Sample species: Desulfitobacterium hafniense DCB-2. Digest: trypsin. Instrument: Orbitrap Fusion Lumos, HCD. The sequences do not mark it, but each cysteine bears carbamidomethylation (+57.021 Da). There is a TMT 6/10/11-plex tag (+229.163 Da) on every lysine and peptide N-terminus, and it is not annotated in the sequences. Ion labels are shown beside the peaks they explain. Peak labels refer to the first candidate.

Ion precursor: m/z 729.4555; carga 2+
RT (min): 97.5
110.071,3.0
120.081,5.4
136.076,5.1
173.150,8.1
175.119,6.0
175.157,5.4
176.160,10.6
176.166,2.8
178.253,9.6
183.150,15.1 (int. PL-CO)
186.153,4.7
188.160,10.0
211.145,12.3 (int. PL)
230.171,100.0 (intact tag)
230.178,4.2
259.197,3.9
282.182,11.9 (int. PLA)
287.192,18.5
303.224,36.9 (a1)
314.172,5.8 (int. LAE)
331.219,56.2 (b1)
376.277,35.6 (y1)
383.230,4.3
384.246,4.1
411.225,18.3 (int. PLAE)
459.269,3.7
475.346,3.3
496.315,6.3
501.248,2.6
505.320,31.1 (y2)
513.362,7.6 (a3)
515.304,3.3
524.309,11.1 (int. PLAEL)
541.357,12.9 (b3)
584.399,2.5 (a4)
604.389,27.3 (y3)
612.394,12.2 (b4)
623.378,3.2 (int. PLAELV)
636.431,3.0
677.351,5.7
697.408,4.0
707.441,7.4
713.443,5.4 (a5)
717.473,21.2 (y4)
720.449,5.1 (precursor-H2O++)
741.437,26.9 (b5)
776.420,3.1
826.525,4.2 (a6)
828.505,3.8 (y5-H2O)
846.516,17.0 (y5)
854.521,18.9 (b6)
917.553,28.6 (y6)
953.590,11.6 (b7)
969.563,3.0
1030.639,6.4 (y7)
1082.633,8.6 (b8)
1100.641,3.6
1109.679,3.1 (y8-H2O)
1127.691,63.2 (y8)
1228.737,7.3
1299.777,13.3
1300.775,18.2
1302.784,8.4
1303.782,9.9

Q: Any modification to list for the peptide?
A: No, none.

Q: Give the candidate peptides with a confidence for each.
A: TPLAELVEK
Chance of being right: 99%